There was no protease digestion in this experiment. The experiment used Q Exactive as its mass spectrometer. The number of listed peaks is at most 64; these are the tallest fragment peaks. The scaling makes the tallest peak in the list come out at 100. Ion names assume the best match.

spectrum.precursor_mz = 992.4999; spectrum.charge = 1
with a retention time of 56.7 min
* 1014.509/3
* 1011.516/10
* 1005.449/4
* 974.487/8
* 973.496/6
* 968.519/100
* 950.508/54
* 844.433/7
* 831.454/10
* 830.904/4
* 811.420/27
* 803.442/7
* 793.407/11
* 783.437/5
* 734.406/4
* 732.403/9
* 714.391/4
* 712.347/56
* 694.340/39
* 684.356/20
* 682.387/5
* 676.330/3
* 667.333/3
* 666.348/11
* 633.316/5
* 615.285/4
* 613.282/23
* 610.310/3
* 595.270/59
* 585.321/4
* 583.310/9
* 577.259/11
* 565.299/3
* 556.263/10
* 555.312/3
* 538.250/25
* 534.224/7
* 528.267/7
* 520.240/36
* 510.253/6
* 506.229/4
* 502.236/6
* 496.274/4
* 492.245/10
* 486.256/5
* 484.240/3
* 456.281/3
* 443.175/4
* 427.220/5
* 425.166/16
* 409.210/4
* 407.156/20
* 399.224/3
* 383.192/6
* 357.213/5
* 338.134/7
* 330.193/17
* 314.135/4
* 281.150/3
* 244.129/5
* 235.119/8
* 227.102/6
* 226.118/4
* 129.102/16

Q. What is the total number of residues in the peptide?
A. 9 residues.

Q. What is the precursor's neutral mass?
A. It comes to 991.493 Da, via (m/z − 1.00728) × 1.

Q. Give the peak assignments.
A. y2 281.150, b2 227.102, b4 443.175, b5 556.263, b6 613.282, b7 712.347, b8 811.420, b4-H2O 425.166, b5-H2O 538.250, b6-H2O 595.270, b7-H2O 694.340, b8-H2O 793.407, a5 528.267, a7 684.356, parent-H2O 974.487, internal-PES 314.135, internal-SLGV 357.213, internal-PESL 427.220, internal-PESLG 484.240, internal-PESLGV 583.310

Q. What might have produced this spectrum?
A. EPESLGVVY (prob. 99%)

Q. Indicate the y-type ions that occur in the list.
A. y2.

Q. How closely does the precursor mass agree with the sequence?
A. Error +6.4 ppm vs. calculated m/z 992.4935.